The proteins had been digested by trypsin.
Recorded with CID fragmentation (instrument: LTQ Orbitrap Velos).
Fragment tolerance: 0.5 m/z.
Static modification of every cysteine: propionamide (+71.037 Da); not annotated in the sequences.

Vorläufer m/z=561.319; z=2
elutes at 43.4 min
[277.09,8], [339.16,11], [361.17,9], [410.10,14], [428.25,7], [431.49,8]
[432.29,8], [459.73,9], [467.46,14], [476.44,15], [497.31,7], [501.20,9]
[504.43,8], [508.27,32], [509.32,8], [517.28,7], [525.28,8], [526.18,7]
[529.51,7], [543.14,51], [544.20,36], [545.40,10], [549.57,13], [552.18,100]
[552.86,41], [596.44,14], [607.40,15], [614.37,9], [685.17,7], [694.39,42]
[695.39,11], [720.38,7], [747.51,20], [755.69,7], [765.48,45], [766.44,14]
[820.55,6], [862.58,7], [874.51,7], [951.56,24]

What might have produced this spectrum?
VASVASVFVSR - 99%

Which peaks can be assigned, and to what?
b4-H2O+	339.16
y3+	361.17
b5+	428.25
y9-H2O++	467.46
y9++	476.44
b6-H2O+	497.31
y4+	508.27
y4+ isotope	509.32
prec-H2O++	552.18
b7-H2O+	596.44
y5+	607.40
b7+	614.37
y6+	694.39
y6+ isotope	695.39
y7-H2O+	747.51
y7+	765.48
y7+ isotope	766.44
y9+	951.56

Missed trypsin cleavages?
No, none.

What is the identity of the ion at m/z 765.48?
m/z: 765.48 | Ion: y7+ | Description: the last 7 residues (ASVFVSR), charge 1+

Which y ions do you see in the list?
y3, y4, y5, y6, y7 and y9.